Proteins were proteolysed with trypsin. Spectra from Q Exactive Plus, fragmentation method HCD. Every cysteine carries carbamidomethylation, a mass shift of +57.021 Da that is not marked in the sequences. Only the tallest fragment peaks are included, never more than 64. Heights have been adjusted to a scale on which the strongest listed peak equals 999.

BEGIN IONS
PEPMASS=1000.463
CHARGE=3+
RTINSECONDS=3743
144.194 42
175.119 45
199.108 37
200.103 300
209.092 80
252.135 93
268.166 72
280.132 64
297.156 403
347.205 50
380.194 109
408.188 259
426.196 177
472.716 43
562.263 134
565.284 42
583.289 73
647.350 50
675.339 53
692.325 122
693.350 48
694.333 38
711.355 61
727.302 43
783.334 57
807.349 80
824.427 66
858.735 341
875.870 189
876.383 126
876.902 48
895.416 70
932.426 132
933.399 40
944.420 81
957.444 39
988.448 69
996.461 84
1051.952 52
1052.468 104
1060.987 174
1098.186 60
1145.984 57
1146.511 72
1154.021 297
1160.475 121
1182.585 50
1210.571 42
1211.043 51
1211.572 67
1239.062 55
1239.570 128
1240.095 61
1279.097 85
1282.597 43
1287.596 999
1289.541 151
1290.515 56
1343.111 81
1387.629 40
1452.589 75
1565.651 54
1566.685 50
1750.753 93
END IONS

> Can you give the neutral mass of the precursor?
In daltons, 2998.367, from (m/z − 1.00728) × 3.

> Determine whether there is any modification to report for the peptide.
No modification to report.

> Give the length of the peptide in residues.
Residues: 26.

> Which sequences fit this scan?
EPAQPGLWEQLGQLYESEHDSEEATR (confidence 99%)

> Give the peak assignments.
175.119 y1; 199.108 a2; 200.103 int AQ; 209.092 b2-H2O; 268.166 int PGL; 280.132 b3-H2O; 297.156 int PAQ; 347.205 y3; 408.188 b4-H2O; 426.196 b4; 472.716 y8^2; 562.263 b6-H2O; 583.289 int PGLWE; 675.339 b7-H2O; 692.325 y6; 693.350 b7; 783.334 y13^2; 807.349 y7; 875.870 y15^2; 932.426 y16^2; 944.420 y8; 957.444 y25^3; 996.461 y17^2; 1051.952 y18-H2O^2; 1052.468 y18-NH3^2; 1060.987 y18^2; 1154.021 y19^2; 1160.475 y10; 1210.571 y20^2; 1239.062 y21^2; 1239.570 y21^2 13C; 1279.097 y22-NH3^2; 1287.596 y22^2; 1289.541 y11; 1343.111 y23-NH3^2; 1452.589 y12; 1565.651 y13; 1750.753 y15